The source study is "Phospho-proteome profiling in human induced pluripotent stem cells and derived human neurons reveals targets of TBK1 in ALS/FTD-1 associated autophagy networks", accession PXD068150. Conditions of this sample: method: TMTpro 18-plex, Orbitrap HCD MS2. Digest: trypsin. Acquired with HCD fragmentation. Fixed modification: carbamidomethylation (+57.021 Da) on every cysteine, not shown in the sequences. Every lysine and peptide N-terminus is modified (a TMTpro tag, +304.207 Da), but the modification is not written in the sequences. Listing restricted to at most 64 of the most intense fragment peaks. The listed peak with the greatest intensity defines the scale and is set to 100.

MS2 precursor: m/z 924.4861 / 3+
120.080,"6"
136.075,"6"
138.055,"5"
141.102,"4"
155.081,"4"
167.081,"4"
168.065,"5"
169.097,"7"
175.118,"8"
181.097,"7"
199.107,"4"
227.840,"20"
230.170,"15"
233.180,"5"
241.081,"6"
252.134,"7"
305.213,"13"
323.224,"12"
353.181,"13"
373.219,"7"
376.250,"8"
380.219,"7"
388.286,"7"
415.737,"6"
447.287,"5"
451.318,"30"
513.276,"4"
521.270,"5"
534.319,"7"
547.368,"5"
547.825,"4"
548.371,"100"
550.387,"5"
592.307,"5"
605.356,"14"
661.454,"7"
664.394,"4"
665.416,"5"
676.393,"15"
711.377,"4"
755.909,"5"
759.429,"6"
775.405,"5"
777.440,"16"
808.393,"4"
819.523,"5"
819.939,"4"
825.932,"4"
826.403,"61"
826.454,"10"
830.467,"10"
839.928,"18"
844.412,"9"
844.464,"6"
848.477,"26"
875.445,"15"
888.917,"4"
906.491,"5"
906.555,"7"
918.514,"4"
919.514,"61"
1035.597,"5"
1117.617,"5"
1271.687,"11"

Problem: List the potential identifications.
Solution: AASAATAAPTAT(+79.97)PAAQESGTIPK
ID confidence: 98%

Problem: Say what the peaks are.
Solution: 141.102 -> internal AP-CO | 169.097 -> internal AP | 181.097 -> internal PT-H2O | 199.107 -> internal PT | 305.213 -> intact tag | 376.250 -> b1 | 447.287 -> b2 | 451.318 -> y1 | 534.319 -> b3 | 548.371 -> y2 | 605.356 -> b4 | 661.454 -> y3 | 676.393 -> b5 | 759.429 -> b6-H2O | 777.440 -> b6 | 819.523 -> y5 | 830.467 -> b7-H2O | 848.477 -> b7 | 906.555 -> y6 | 919.514 -> b8 | 1035.597 -> y7 | 1117.617 -> b10 | 1271.687 -> b12-H3PO4

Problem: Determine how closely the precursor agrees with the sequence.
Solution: The calculated m/z comes out at 924.4873, for an error of -1.2 ppm.

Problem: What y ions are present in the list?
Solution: y1, y2, y3, y5, y6 and y7.